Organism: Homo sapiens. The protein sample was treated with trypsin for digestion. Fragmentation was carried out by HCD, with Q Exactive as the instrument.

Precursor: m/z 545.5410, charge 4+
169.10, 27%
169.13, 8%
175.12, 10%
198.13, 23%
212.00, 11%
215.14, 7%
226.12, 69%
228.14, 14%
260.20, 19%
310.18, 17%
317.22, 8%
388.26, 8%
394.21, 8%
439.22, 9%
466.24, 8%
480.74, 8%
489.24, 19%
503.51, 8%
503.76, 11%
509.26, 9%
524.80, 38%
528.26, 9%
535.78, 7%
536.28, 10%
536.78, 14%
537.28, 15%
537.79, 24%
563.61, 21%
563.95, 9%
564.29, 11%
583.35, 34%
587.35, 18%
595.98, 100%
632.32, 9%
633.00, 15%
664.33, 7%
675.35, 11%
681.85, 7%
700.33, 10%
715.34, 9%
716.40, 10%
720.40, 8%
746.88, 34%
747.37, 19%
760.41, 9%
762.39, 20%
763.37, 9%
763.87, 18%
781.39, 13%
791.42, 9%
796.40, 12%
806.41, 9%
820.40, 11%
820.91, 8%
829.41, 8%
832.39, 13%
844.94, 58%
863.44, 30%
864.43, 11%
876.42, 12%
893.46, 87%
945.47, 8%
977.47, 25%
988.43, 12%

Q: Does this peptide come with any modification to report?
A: Yes, the peptide bears carbamidomethylation on C13.

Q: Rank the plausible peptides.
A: PAPQPPVPRPEHC(cam)EGAAAGLK
Match confidence: 0.99

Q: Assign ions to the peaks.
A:
169.10  b2
260.20  y2
317.22  y3
388.26  y4
394.21  b4
503.51  y19++++
503.76  y19++++ M+1
587.35  y7
595.98  y17+++
716.40  y8
746.88  y14++
796.40  y15++
844.94  y16++
876.42  y9
893.46  y17++